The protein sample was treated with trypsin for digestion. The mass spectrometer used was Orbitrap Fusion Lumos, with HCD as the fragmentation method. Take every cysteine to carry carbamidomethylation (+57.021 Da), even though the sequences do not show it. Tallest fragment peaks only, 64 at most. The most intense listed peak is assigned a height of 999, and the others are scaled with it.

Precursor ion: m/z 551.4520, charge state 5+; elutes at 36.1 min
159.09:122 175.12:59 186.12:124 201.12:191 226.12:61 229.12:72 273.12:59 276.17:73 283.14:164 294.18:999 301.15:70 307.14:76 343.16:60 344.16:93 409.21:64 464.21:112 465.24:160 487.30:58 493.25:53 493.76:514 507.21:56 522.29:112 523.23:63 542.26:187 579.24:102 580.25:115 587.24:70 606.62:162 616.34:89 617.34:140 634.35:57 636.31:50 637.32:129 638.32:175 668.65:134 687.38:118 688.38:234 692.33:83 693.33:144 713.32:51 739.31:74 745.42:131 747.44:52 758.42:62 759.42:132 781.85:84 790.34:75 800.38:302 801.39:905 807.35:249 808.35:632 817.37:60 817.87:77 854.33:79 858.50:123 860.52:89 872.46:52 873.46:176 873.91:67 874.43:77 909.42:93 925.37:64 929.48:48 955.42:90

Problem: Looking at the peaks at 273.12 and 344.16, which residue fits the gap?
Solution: Between the peaks lies a gap of 71.04, matching alanine (A), for which the residue mass is 71.04.

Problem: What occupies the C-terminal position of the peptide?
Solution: The residue is arginine (R).

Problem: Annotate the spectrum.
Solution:
y1 175.12
y4 523.23
y6 739.31
y7 854.33
y8 925.37
y12 2+ 713.32
y13 2+ 781.85
y14 2+ 817.37
y15 2+ 873.91
y16 2+ 909.42
y16 3+ 606.62
y17 3+ 668.65
b4 273.12
b5 344.16
b7 587.24
y14-H2O 2+ 808.35
immonium W 159.09
y14 2+ 13C 817.87

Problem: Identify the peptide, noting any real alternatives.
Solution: SGGAAQDYWALAHKEDKADTDTSCR [0.99]
Probably mixed in: DLNAAEALQR (2+), giving b2 229.12, b3 343.16, y4 487.30, y5 616.34, y6 687.38, y7 758.42, y8 872.46